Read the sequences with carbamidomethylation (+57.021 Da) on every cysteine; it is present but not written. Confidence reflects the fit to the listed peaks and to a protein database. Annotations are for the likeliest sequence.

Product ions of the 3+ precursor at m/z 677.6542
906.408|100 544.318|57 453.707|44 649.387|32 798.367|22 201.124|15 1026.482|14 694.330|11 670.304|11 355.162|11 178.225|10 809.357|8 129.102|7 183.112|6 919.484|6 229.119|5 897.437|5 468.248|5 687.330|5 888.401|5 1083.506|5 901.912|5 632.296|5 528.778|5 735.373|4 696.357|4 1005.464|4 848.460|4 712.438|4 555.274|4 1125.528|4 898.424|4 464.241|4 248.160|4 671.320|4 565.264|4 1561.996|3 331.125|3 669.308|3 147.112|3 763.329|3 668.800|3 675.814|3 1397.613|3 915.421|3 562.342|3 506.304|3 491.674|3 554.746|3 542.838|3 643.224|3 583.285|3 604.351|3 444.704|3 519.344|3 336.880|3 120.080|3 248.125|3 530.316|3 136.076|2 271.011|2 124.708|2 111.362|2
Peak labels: 147.112: y1 | 248.160: y2 | 464.241: y4 | 694.330: y6 | 809.357: y7 | 906.408: y8 | 453.707: y8 2+ | 1005.464: y9 | 901.912: y17 2+ | 229.119: b2 | 468.248: b5 | 696.357: b7 | 898.424: b9 | 1026.482: b10 | 1125.528: b11 | 129.102: y1-H2O | 888.401: y8-H2O | 444.704: y8-H2O 2+ | 565.264: b6-H2O | 201.124: a2 | 331.125: SDQ internal | 355.162: PAAD internal
Rank 1: EVPAADLSDQVPDTESETK (0.99)
Formula: C84H135N21O37; Error: +3.9 ppm; Share of listed intensity explained: 51%; Cleavages seen: 11 of 18; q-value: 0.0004; From protein: Complement C3 (C3, Q2UVX4); Peptide ends: one end was not made by the enzyme

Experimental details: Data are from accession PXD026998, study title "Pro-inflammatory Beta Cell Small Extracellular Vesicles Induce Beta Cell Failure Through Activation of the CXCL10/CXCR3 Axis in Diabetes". The sample material stems from Mus musculus. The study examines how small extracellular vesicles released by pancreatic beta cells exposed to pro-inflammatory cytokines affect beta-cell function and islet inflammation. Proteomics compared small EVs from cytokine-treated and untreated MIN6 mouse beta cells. Conditions of this sample: strain: MIN6; material: small extracellular vesicles from beta cells. Proteolytic enzyme: trypsin. Fragmentation by HCD; spectra measured on Orbitrap Fusion Lumos.